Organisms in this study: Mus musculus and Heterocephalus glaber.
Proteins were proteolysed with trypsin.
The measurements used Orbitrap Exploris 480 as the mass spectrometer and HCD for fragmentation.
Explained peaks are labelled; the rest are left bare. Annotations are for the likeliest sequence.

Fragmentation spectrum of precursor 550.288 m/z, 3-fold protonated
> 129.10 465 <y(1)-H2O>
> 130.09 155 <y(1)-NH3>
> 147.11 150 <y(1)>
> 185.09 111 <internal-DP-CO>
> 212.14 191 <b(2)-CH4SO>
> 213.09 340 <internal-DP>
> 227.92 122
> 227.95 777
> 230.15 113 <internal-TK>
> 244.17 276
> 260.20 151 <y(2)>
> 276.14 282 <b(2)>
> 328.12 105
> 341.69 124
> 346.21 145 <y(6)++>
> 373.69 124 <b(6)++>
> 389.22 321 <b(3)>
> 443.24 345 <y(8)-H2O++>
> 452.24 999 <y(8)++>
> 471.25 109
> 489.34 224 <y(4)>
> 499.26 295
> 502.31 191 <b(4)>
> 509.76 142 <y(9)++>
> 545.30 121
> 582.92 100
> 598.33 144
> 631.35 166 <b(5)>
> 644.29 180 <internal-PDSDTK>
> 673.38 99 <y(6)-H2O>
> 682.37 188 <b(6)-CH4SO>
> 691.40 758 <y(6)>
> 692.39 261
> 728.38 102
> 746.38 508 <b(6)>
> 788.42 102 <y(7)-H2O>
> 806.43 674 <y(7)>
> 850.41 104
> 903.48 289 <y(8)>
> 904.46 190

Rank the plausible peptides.
M(ox)KLLEDPDSDTKLK, 99%

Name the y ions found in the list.
y1, y2, y4, y6, y7, y8 and y9.